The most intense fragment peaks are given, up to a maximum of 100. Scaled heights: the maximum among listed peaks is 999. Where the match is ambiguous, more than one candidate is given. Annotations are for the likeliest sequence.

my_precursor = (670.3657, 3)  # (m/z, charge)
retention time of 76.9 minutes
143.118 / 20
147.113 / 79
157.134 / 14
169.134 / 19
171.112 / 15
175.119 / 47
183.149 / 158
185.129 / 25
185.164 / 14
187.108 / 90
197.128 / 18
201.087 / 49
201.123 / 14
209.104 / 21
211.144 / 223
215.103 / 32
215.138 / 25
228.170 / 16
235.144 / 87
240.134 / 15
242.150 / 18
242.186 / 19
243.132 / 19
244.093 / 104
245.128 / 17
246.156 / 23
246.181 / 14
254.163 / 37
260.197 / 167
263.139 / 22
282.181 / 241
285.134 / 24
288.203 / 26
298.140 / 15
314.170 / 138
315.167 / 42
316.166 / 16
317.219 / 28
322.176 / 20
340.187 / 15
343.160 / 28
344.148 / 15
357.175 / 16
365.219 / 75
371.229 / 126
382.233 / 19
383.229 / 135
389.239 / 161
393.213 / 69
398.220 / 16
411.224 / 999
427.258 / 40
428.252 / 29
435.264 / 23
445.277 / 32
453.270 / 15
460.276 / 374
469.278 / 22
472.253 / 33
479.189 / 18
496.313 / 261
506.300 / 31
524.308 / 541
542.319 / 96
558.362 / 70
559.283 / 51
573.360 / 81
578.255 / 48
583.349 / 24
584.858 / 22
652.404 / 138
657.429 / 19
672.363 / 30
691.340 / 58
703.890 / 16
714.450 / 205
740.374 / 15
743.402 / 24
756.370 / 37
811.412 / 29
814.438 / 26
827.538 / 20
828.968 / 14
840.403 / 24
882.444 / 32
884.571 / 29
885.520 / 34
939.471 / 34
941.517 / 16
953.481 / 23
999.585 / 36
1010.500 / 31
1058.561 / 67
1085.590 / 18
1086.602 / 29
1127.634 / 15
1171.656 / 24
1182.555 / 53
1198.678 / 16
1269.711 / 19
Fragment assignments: {"y1+": 147.113, "y2+": 246.181, "y3+": 317.219, "y4+": 445.277, "y5+": 558.362, "y6+": 657.429, "y7+": 714.450, "y8+": 827.538, "y10+": 999.585, "y12+": 1127.634, "y13+": 1198.678, "y14+": 1269.711, "y15++": 703.890, "b3+": 244.093, "b4+": 343.160, "b7+": 740.374, "b8+": 811.412, "b9+": 882.444, "b10+": 939.471, "b11+": 1010.500, "b13+": 1182.555, "y2-H2O+": 228.170, "y4-NH3+": 428.252, "a4+": 315.167}
Match: GADVLFHAAGADGIGVIQAVK, probable
PTMs: none
Explained intensity: 15%
Protein match: Lipoprotein, BMP family (MXAN_5711, Q1D0H4)
Residues: 264-284
Neutral mass: 2008.075 Da
Looks chimeric with: YVPDEHVIPFAALSPEAR [z=3] - y1+ 175.119, y2+ 246.156, b2+ 263.139, y4+ 472.253, y5+ 559.283, y6+ 672.363, y7+ 743.402, y8+ 814.438, y10+ 1058.561

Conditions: The sample was prepared from Myxococcus xanthus DK 1622. Experimental condition: strain: DK1622 derivative. The protein sample was treated with trypsin for digestion. Acquisition was done on Q Exactive.